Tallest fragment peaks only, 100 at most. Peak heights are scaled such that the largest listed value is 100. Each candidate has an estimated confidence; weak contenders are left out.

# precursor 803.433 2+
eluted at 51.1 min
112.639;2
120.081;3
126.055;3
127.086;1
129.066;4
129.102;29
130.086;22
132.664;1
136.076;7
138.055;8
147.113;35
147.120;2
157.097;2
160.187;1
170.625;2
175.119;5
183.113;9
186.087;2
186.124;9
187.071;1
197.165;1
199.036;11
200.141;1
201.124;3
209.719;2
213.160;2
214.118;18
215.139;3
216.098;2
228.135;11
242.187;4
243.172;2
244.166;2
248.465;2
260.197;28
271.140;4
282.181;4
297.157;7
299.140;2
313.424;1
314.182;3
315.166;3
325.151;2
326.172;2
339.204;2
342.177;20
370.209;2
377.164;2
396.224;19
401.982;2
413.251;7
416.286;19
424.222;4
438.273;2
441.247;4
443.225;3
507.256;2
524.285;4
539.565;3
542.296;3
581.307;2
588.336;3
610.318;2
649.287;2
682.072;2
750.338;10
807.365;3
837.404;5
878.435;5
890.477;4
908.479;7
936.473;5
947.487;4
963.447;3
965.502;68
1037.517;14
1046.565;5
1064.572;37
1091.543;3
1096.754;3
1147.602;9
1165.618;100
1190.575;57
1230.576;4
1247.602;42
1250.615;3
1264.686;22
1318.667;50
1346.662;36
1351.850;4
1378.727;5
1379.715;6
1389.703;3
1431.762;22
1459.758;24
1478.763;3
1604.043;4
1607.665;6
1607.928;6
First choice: AGVNVTVGGLQGDGVLK, carrying a sodium ion in place of a proton (+21.982 Da) at an undetermined site 90%
Protein: Family C56 non-peptidase homologue (C56 family) (G4VDR4); Protein positions: 28-44
Labelled peaks: 147.113 (y1) | 260.197 (y2) | 416.286 (y4) | 610.318 (y6) | 908.479 (y9) | 965.502 (y10) | 1064.572 (y11) | 1165.618 (y12) | 1264.686 (y13) | 1378.727 (y14) | 129.066 (b2) | 228.135 (b3) | 342.177 (b4) | 441.247 (b5) | 542.296 (b6) | 1190.575 (b13) | 1247.602 (b14) | 1346.662 (b15) | 1459.758 (b16) | 129.102 (y1-H2O) | 130.086 (y1-NH3) | 242.187 (y2-H2O) | 243.172 (y2-NH3) | 890.477 (y9-H2O) | 947.487 (y10-H2O) | 1046.565 (y11-H2O) | 1147.602 (y12-H2O) | 325.151 (b4-NH3) | 424.222 (b5-NH3) | 524.285 (b6-H2O) | 1230.576 (b14-NH3) | 200.141 (a3) | 314.182 (a4) | 413.251 (a5) | 1318.667 (a15) | 1431.762 (a16) | 157.097 (int GV) | 183.113 (int VT-H2O) | 186.087 (int QG) | 186.124 (int VN-CO) | 201.124 (int VT) | 213.160 (int VL) | 214.118 (int VN) | 271.140 (int GVN) | 297.157 (int NVT-H2O) | 315.166 (int NVT) | 370.209 (int GVNV)

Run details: The sample derives from Schistosoma mansoni. Sample details: material: esophageal fragment; time: adult, 45 days after mouse infection. The digest was prepared with trypsin.